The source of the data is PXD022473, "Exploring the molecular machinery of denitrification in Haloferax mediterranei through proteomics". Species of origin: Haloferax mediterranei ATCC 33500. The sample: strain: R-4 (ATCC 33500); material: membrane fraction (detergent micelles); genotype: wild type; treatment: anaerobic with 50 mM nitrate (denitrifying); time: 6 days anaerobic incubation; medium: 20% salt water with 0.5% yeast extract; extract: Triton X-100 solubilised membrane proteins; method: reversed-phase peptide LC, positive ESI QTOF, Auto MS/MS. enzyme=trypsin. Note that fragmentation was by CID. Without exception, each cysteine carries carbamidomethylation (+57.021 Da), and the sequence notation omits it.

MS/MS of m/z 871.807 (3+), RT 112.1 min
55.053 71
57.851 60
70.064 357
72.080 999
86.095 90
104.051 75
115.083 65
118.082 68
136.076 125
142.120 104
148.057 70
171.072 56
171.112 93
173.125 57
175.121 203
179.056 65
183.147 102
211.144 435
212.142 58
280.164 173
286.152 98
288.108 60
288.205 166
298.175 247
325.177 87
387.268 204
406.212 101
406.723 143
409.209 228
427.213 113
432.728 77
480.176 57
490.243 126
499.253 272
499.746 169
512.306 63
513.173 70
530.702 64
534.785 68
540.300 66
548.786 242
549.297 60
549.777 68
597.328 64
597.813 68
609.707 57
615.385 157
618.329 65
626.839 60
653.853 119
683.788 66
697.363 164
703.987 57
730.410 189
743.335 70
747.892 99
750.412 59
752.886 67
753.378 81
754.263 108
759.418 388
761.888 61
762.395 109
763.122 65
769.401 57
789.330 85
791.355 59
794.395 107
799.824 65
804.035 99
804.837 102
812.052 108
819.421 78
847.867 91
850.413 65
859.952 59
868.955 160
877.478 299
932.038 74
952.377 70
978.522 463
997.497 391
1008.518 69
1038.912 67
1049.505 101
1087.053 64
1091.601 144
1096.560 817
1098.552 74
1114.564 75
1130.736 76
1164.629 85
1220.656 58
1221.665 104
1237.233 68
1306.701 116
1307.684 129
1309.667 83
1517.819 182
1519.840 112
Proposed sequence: ERPTLDVADVPLSELTFDDIVLR
Confidence: good, 90%
Modifications: none; Matched intensity: 64%; Cleavages seen: 15 of 22; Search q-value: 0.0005; From protein: Thymidylate synthase (thyA, I3R8M3); Taxon: Haloferax mediterranei; Measured neutral mass: 2612.399 Da; Residues the ladder does not order: E1-R2, P3-L5, D6-V7, A8-D9, P11-L12, D19-I20
Interpreted peaks: 70.064 [P immonium] | 72.080 [V immonium] | 86.095 [L/I immonium] | 171.112 [internal-VA] | 175.121 [y1] | 211.144 [internal-PL] | 280.164 [internal-PLS-H2O] | 286.152 [b2] | 288.205 [y2] | 298.175 [internal-PLS] | 387.268 [y3] | 406.212 [b7^2] | 432.728 [b8-H2O^2] | 490.243 [b9-H2O^2] | 499.253 [b9^2] | 540.300 [internal-PLSEL] | 548.786 [b10^2] | 597.328 [b5] | 615.385 [y5] | 653.853 [b12^2] | 697.363 [b13^2] | 730.410 [y6] | 750.412 [y13-H2O^2] | 752.886 [b14-H2O^2] | 753.378 [b14-NH3^2] | 759.418 [y13^2] | 761.888 [b14^2] | 762.395 [b14^2 isotope] | 794.395 [b7-NH3] | 859.952 [b16-H2O^2] | 868.955 [b16^2] | 877.478 [y7] | 978.522 [y8] | 997.497 [b9] | 1091.601 [y9] | 1096.560 [b10] | 1164.629 [y21^2] | 1220.656 [y10] | 1306.701 [b12] | 1307.684 [y11] | 1517.819 [y13]